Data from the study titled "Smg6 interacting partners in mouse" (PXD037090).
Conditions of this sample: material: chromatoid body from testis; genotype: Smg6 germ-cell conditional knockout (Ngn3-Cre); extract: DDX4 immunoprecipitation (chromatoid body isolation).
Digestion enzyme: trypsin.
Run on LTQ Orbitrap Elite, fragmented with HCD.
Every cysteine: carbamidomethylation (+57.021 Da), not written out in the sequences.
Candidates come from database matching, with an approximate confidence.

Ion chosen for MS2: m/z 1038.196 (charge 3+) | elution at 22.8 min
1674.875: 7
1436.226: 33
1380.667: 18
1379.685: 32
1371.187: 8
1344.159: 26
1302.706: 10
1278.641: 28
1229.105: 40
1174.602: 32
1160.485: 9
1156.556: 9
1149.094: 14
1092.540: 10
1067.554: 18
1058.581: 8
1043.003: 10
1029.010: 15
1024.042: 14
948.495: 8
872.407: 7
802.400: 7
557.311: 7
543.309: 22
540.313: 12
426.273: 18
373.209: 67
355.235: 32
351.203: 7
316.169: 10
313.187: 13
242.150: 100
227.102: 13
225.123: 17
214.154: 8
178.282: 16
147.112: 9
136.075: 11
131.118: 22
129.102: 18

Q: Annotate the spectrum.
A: 147.112: y1+ +K; 373.209: y3+ +PE; 543.309: y5+ +GL; 948.495: y8+ +YLE; 1174.602: y10+ +PE; 1302.706: y11+ +K; 1024.042: y17++; 1067.554: y18++ +S; 1149.094: y19++ +Y; 1229.105: y20++ +C; 1278.641: y21++ +V; 1344.159: y22++ +M; 1379.685: y23++ +A; 1436.226: y24++ +L; 242.150: b2+ +IQ; 355.235: b3+ +L; 426.273: b4+ +A; 557.311: b5+ +M; 129.102: y1-H2O+; 225.123: b2-NH3+; 214.154: a2+; 227.102: int(PE); 313.187: int(QLA); 316.169: int(LAM); 136.075: Y immonium

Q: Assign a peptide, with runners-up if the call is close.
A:
  IQLAMVCYSPDFEKKKPEYLEGLPEK [0.99]

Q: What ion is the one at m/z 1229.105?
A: m/z 1229.105 is due to y20++, that is, the last 20 residues (CYSPDFEKKKPEYLEGLPEK), charge 2+.

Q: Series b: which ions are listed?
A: b2, b3, b4 and b5.

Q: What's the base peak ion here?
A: The annotation at m/z 242.150 is b2+, which stands for the first 2 residues (IQ), charge 1+.

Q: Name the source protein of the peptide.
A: Glutathione S-transferase Mu 2 (Gstm2, P15626), residues 109 to 134.